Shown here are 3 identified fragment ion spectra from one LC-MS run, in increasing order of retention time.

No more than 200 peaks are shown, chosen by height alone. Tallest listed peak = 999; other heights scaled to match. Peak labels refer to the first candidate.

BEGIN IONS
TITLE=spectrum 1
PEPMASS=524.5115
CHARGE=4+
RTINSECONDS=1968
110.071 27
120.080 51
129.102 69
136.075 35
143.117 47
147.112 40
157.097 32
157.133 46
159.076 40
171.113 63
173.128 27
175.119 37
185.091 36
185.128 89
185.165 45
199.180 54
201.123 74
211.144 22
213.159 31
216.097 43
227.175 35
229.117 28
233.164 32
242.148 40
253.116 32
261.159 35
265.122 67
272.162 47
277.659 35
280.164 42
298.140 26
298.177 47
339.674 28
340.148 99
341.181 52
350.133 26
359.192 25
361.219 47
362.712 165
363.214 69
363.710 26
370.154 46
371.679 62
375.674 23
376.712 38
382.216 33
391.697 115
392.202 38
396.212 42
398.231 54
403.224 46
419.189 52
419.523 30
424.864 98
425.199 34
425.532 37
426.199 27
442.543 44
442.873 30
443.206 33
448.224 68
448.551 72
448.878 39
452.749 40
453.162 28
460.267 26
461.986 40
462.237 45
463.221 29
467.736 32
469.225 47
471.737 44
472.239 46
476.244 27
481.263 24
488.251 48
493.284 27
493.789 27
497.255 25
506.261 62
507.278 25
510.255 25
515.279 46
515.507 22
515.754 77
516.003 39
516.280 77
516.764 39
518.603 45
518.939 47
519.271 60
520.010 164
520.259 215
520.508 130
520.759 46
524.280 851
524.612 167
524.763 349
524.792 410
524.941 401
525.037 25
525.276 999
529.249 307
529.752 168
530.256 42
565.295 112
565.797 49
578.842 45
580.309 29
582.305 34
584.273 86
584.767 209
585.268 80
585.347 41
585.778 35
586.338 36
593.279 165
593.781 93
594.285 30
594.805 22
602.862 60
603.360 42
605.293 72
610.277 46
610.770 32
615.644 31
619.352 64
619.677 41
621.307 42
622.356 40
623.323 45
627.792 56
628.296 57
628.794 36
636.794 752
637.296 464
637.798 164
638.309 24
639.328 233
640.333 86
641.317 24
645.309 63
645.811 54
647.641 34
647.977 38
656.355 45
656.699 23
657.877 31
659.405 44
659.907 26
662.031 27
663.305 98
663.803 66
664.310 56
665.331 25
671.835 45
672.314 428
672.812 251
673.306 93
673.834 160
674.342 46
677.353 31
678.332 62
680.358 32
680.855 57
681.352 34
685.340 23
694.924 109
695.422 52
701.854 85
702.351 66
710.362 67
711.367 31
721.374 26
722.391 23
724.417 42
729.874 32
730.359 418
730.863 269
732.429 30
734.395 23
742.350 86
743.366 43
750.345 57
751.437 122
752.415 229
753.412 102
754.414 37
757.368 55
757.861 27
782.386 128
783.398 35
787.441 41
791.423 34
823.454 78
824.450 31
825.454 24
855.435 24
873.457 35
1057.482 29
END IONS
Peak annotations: 175.119 y1 | 361.219 y3 | 476.244 y4 | 605.293 y5 | 742.350 y6 | 371.679 y6^2 | 855.435 y7 | 471.737 y8^2 | 1057.482 y9 | 529.249 y9^2 | 593.279 y10^2 | 636.794 y11^2 | 424.864 y11^3 | 672.314 y12^2 | 448.551 y12^3 | 757.368 y14^2 | 665.331 y18^3 | 370.154 b3 | 469.225 b4 | 582.305 b5 | 639.328 b6 | 752.415 b7 | 376.712 b7^2 | 823.454 b8 | 677.353 b13^2 | 463.221 y8-NH3^2 | 584.273 y10-H2O^2 | 584.767 y10-NH3^2 | 627.792 y11-H2O^2 | 663.305 y12-H2O^2 | 734.395 b7-H2O | 403.224 b8-H2O^2 | 724.417 a7 | 520.010 prec-H2O^4 | 520.259 prec-NH3^4 | 143.117 int(LG-CO) | 157.133 int(LA-CO) | 159.076 int(AS) | 171.113 int(LG) | 173.128 int(SL-CO) | 185.128 int(LA) | 185.165 int(VL-CO) | 201.123 int(SL) | 213.159 int(VL) | 216.097 int(SQ) | 272.162 int(LAS) | 481.263 int(MHVL) | 110.071 Imm-H | 425.199 y11^3 isotope | 425.532 y11^3 2nd isotope | 472.239 y8^2 isotope | 520.508 prec-NH3^4 isotope | 520.759 prec-NH3^4 2nd isotope | 529.752 y9^2 isotope | 530.256 y9^2 2nd isotope | 585.268 y10-NH3^2 isotope | 593.781 y10^2 isotope | 594.285 y10^2 2nd isotope | 628.296 y11-H2O^2 isotope | 628.794 y11-H2O^2 2nd isotope | 637.296 y11^2 isotope | 637.798 y11^2 2nd isotope | 640.333 b6 isotope | 663.803 y12-H2O^2 isotope | 664.310 y12-H2O^2 2nd isotope | 672.812 y12^2 isotope | 753.412 b7 isotope | 754.414 b7 2nd isotope | 824.450 b8 isotope | 825.454 b8 2nd isotope
Matches: {"TMHVLGLASQDSLHEDSVR": "99%"}
Error: +0.2 ppm

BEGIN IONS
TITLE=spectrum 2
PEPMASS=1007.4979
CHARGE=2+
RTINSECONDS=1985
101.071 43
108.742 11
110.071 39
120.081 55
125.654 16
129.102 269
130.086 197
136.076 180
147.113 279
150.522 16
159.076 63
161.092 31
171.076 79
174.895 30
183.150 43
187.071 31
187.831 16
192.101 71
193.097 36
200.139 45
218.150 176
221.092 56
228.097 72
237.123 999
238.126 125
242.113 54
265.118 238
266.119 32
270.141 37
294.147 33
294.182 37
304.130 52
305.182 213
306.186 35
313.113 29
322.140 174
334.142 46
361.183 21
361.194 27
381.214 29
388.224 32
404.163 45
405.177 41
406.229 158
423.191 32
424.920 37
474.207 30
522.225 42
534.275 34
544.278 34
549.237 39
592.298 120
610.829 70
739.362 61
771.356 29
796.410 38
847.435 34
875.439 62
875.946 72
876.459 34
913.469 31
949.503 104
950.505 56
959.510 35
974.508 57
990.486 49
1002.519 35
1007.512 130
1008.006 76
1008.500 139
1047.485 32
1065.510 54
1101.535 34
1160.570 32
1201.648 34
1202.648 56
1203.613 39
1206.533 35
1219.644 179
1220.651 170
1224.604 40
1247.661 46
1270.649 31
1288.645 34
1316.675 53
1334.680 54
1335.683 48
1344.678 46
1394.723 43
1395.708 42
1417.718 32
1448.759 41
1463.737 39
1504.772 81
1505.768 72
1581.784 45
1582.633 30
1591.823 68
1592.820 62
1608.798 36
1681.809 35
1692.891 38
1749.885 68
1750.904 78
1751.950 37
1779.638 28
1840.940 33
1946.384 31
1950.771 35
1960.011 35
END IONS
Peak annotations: 147.113 y1 | 218.150 y2 | 305.182 y3 | 406.229 y4 | 592.298 y6 | 739.362 y7 | 949.503 y9 | 1219.644 y11 | 1334.680 y12 | 1504.772 y14 | 1591.823 y15 | 796.410 y15^2 | 1749.885 y17 | 875.439 y17^2 | 265.118 b2 | 322.140 b3 | 423.191 b4 | 1065.510 b10 | 1608.798 b15 | 129.102 y1-H2O | 130.086 y1-NH3 | 200.139 y2-H2O | 388.224 y4-H2O | 1201.648 y11-H2O | 1316.675 y12-H2O | 304.130 b3-H2O | 405.177 b4-H2O | 549.237 b6-H2O | 1047.485 b10-H2O | 237.123 a2 | 294.147 a3 | 159.076 int(GT) | 187.071 int(GE) | 193.097 int(YG-CO) | 221.092 int(YG) | 334.142 int(FGE) | 544.278 int(PLFGE) | 120.081 Imm-F | 136.076 Imm-Y | 238.126 a2 isotope | 266.119 b2 isotope | 306.186 y3 isotope | 875.946 y17^2 isotope | 950.505 y9 isotope | 1220.651 y11 isotope | 1335.683 y12 isotope | 1505.768 y14 isotope | 1592.820 y15 isotope | 1750.904 y17 isotope
Matches: {"TYGTSGLDNRPLFGETSAK": "99%"}
Error: +0.5 ppm

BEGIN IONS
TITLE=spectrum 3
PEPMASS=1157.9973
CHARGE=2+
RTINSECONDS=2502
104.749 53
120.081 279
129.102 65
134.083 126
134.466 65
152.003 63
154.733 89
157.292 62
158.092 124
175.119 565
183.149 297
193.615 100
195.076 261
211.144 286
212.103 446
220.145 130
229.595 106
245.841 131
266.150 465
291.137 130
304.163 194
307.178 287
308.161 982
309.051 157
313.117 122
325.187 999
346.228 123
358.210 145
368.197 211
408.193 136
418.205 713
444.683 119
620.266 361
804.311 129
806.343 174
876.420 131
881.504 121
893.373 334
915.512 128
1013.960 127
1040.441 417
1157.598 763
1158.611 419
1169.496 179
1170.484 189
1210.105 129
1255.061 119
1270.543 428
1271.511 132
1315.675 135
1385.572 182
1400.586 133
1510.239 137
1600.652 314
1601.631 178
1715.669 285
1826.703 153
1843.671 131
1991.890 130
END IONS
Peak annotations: 175.119 y1 | 304.163 y2 | 418.205 y3 | 620.266 y5 | 806.343 y6 | 893.373 y7 | 1040.441 y8 | 1169.496 y9 | 1270.543 y10 | 1385.572 y11 | 1600.652 y13 | 1715.669 y14 | 212.103 b2 | 325.187 b3 | 158.092 y1-NH3 | 1826.703 y15-NH3 | 195.076 b2-NH3 | 307.178 b3-H2O | 308.161 b3-NH3 | 183.149 int(PI-CO) | 211.144 int(PI) | 358.210 int(PIF) | 120.081 Imm-F
Matches: {"NPIFQDSQDTEFSWSDNER": "99%"}
Error: +1.1 ppm

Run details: The sample: run type: standard. The fragmentation method was HCD. Sample: chemically synthesised peptides.